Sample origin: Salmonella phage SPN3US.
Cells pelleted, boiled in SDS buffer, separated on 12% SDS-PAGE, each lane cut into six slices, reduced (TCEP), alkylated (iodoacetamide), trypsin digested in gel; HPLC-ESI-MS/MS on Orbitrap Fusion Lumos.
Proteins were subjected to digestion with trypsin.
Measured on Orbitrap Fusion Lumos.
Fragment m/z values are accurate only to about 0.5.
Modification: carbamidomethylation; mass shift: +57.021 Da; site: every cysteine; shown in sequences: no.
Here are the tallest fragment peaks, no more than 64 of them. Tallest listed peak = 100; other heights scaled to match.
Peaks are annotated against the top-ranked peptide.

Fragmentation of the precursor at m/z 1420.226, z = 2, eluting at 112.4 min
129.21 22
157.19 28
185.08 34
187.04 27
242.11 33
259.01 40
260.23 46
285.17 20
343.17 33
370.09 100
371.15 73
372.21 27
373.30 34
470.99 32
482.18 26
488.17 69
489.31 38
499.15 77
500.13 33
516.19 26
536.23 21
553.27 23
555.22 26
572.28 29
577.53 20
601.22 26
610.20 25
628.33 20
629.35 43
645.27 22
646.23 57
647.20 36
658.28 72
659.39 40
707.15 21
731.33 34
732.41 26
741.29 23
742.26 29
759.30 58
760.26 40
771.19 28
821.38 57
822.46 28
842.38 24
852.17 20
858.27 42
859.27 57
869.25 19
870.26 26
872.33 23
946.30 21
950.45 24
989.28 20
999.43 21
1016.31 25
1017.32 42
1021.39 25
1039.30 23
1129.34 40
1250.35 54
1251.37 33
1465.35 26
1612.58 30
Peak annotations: 260.23 = y2 +LK, 373.30 = y3 +I, 488.17 = y4 +D, 601.22 = y5 +I, 658.28 = y6 +G, 821.38 = y7 +Y, 950.45 = y8 +E, 1250.35 = y11 +GNE, 185.08 = b2 +LA, 242.11 = b3 +G, 555.22 = b6 +EPS, 869.25 = b9 +GQE, 1016.31 = b10 +F, 1129.34 = b11 +L, 852.17 = b9-NH3, 999.43 = b10-NH3, 157.19 = a2, 659.39 = y6 isotope, 822.46 = y7 isotope, 1251.37 = y11 isotope
Peptide matches:
#1 LAGEPSGQEFLVFTLGNEEYGIDILK - 99%
Bonds covered: 14 of 25; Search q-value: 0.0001; Neutral mass: 2838.437 Da; Order not shown by the fragments: L1-A2, E4-S6, G7-E9, V12-L15, G16-E18, L25-K26